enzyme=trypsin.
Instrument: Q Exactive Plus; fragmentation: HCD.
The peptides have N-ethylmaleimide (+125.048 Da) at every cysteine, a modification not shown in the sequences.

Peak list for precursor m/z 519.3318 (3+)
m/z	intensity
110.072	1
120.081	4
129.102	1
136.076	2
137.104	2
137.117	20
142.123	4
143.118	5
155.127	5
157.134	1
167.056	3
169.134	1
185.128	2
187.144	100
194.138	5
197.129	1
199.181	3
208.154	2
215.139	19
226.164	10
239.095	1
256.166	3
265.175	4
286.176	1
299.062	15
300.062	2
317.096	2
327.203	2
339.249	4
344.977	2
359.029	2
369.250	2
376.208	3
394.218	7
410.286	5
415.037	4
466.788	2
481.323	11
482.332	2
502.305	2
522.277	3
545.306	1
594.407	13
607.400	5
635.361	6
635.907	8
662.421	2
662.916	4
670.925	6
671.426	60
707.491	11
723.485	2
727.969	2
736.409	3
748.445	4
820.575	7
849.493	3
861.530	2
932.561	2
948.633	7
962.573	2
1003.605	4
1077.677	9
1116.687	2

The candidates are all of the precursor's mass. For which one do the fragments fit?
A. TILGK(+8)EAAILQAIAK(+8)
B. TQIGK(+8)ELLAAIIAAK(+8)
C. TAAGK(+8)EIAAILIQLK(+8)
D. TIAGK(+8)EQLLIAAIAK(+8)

Select D (TIAGK(+8)EQLLIAAIAK(+8)).

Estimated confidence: 0.99
Peak assignments: 187.14 -> a_2, 671.43 -> y_13²⁺, 137.12 -> y_1-H2O, 215.14 -> b_2, 594.41 -> y_6, 481.32 -> y_5, 707.49 -> y_7, 226.16 -> y_2, 1077.68 -> y_10, 635.91 -> y_12²⁺, 394.22 -> int(K(+8)EQ), 948.63 -> y_9, 820.58 -> y_8, 155.13 -> y_1, 607.40 -> y_11²⁺, 410.29 -> y_4, 194.14 -> int(GK(+8)), 265.18 -> int(AGK(+8)), 662.92 -> y_13-NH3²⁺, 339.25 -> y_3, 256.17 -> int(IAA), 849.49 -> b_8, 736.41 -> b_7, 376.21 -> int(K(+8)EQ-H2O), 662.42 -> y_13-H2O²⁺, 185.13 -> int(IA), 327.20 -> int(AAIA), 369.25 -> int(LIAA), 208.15 -> y_2-H2O, 962.57 -> b_9, 727.97 -> y_14²⁺, 157.13 -> int(IA-CO), 197.13 -> b_2-H2O, 286.18 -> b_3